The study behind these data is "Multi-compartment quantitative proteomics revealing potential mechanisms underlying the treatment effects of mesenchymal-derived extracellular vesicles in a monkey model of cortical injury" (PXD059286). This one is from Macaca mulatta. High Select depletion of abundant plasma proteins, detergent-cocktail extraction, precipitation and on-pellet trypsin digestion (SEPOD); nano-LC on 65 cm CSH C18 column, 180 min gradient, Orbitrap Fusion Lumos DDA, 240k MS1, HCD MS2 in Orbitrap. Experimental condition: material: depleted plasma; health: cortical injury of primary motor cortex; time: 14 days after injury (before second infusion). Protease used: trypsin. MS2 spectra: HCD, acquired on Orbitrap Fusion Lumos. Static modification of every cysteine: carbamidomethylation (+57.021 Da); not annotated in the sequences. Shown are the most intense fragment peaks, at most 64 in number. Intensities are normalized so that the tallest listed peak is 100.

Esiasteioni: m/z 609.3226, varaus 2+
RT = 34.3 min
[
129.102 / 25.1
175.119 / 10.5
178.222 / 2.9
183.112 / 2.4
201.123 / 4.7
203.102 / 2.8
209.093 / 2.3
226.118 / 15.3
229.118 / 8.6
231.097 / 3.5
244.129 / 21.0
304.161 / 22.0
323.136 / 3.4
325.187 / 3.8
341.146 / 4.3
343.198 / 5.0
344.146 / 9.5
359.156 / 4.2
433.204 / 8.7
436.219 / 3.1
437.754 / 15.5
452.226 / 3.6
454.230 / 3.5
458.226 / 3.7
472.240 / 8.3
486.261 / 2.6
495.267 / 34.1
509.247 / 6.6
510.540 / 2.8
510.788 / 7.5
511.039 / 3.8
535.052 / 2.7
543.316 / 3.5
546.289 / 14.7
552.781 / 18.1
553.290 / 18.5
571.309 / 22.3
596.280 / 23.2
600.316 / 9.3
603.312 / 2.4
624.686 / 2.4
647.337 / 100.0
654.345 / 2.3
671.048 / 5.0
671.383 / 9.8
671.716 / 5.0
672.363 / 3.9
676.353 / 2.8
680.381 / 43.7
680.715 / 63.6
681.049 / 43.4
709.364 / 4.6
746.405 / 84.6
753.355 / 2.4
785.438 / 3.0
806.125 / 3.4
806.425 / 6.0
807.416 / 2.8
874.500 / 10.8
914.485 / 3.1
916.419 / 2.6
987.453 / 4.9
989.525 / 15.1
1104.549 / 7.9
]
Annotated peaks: 175.119 [y1] | 201.123 [a2] | 229.118 [b2] | 244.129 [internal-DK] | 304.161 [y2] | 343.198 [internal-DKV] | 344.146 [b3] | 359.156 [internal-DDK] | 433.204 [y3] | 437.754 [y7^2] | 454.230 [b4-18] | 458.226 [internal-DDKV] | 472.240 [b4] | 486.261 [y8-18^2] | 495.267 [y8^2] | 543.316 [a5] | 546.289 [y4] | 552.781 [y9^2] | 571.309 [b5] | 600.316 [precursor-18^2] | 647.337 [y5] | 654.345 [b6-18] | 672.363 [b6] | 746.405 [y6] | 785.438 [b7] | 874.500 [y7] | 914.485 [b8] | 989.525 [y8] | 1104.549 [y9]
Assignment: LDDKVTLEER - 99%
Mods: none; Error: +0.6 ppm; Matched intensity: 57%; Bonds covered: 9 of 9; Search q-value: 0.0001; Observed mass: 1216.631 Da; Order not shown by the fragments: none